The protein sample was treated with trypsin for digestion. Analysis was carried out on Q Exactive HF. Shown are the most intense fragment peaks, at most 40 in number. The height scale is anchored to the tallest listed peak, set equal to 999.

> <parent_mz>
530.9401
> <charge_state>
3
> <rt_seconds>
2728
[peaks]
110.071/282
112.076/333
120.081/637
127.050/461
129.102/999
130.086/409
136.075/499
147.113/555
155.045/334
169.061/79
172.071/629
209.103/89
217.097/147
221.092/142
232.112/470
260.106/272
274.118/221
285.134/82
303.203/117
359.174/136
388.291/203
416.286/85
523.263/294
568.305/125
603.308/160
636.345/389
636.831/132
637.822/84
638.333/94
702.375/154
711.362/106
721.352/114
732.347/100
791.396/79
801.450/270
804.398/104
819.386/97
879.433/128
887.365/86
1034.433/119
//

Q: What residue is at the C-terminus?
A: Lysine (K)

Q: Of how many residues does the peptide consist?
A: Residues: 13.

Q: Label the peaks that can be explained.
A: y1-H2O at 129.10 | Imm-F at 120.08 | b2 at 172.07 | y1 at 147.11 | Imm-Y at 136.08 | y1-NH3 at 130.09 | b2-NH3 at 155.05 | Imm-H at 110.07 | y10^2 at 636.83 | y9^2 at 568.31 | y2 at 303.20 | y3 at 416.29

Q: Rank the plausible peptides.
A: GNFHAVYRDDLK[Formyl]K [85%]

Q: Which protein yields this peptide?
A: Protein S100-A8 (S100A8, P05109), residues 24 to 36.